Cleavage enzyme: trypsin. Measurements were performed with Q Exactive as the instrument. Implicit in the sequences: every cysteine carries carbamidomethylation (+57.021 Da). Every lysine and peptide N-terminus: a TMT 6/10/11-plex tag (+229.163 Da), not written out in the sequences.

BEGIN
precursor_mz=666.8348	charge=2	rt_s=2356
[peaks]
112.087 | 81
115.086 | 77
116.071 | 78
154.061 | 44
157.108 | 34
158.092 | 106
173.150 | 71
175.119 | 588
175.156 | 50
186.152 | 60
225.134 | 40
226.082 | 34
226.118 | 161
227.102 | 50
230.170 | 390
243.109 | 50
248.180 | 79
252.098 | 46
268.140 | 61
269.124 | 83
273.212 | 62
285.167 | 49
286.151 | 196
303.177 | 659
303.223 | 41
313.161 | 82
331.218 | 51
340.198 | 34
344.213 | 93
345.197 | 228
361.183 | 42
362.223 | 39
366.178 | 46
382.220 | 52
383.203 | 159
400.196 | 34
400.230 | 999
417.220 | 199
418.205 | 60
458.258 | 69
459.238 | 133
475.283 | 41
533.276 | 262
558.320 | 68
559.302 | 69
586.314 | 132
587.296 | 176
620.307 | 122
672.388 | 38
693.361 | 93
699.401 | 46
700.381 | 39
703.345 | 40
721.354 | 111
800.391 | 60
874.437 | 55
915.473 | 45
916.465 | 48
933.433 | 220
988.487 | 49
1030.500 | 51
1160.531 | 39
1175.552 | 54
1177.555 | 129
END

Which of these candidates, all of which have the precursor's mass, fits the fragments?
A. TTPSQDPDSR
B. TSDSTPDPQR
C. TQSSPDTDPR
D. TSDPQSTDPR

Option B. Series b and y, matched ions: 2 for A, 9 for B, 2 for C and 5 for D.

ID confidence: confident
Marked peaks:
175.119,y1 +R
303.177,y2 +Q
400.230,y3 +P
800.391,y7
331.218,b1 +T
533.276,b3 +SD
620.307,b4 +S
721.354,b5 +T
933.433,b7 +PD
157.108,y1-H2O
158.092,y1-NH3
285.167,y2-H2O
286.151,y2-NH3
382.220,y3-H2O
383.203,y3-NH3
703.345,b5-H2O
303.223,a1
693.361,a5
226.118,internal-PQ
112.087,imm(R-NH3)
230.170,whole tag